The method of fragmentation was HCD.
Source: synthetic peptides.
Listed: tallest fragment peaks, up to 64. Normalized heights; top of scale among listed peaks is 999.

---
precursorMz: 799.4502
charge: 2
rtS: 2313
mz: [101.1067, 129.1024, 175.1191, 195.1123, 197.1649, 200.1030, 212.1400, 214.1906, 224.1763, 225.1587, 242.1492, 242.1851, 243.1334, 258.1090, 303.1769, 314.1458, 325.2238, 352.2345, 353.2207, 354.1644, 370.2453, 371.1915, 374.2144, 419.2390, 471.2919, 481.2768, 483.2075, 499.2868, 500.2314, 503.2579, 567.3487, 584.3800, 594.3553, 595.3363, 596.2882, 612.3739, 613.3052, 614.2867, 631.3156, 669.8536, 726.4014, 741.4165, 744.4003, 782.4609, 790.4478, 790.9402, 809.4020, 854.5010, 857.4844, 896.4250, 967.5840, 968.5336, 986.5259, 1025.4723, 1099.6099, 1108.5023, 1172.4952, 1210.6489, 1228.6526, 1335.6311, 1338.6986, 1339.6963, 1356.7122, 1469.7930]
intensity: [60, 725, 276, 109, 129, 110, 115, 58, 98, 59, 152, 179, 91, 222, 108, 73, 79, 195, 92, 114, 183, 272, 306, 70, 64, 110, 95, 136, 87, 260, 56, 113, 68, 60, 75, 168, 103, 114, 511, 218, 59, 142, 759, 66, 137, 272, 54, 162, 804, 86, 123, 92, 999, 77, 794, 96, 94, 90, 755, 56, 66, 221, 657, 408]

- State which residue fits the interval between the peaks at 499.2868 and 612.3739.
  The residue mass of leucine or isoleucine (L/I) is 113.0841, which matches the gap of 113.0871.

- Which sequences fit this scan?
  KLQELELLQEAQR, firm

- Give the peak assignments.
  101.1067 a1; 175.1191 y1; 200.1030 internal AQ; 214.1906 a2; 224.1763 b2-H2O; 225.1587 b2-NH3; 242.1492 internal LQ; 242.1851 b2; 243.1334 internal EL; 258.1090 internal QE; 303.1769 y2; 352.2345 b3-H2O; 353.2207 b3-NH3; 370.2453 b3; 371.1915 internal LQE; 374.2144 y3; 419.2390 b7-NH3++; 471.2919 a4; 481.2768 b4-H2O; 499.2868 b4; 500.2314 internal QELE; 503.2579 y4; 584.3800 a5; 594.3553 b5-H2O; 612.3739 b5; 613.3052 y5-H2O; 614.2867 y5-NH3; 631.3156 y5; 669.8536 y11-H2O++; 741.4165 b6; 744.4003 y6; 790.4478 parent-H2O++; 790.9402 parent-NH3++; 854.5010 b7; 857.4844 y7; 967.5840 b8; 986.5259 y8; 1099.6099 y9; 1210.6489 y10-H2O; 1228.6526 y10; 1338.6986 y11-H2O; 1339.6963 y11-NH3; 1356.7122 y11; 1469.7930 y12

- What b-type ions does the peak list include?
  b2, b3, b4, b5, b6, b7 and b8.